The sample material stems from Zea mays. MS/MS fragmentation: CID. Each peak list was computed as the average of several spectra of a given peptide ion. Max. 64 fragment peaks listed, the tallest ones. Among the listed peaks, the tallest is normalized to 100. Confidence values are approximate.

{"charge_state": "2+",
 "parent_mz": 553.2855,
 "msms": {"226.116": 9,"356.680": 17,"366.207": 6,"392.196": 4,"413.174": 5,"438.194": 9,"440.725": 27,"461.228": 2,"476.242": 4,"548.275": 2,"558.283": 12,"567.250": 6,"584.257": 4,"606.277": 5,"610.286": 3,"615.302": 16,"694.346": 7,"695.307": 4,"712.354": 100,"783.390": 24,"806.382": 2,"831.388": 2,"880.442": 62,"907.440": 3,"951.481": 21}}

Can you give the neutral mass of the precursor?
Applying (m/z − 1.00728) × 2 yields 1104.556 Da.

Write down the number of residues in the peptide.
Its length is 13 residues.

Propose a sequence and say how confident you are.
GPAPAPGPADGAK, probability 0.99

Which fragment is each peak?
226.12 (b3+), 356.68 (y8++), 392.20 (y9++), 438.19 (PGPAD internal), 440.73 (y10++), 461.23 (y5+), 476.24 (y11++), 548.28 (b7+), 558.28 (y6+), 615.30 (y7+), 694.35 (y8-H2O+), 712.35 (y8+), 783.39 (y9+), 831.39 (b10+), 880.44 (y10+), 951.48 (y11+)

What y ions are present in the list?
y5, y6, y7, y8, y9, y10 and y11.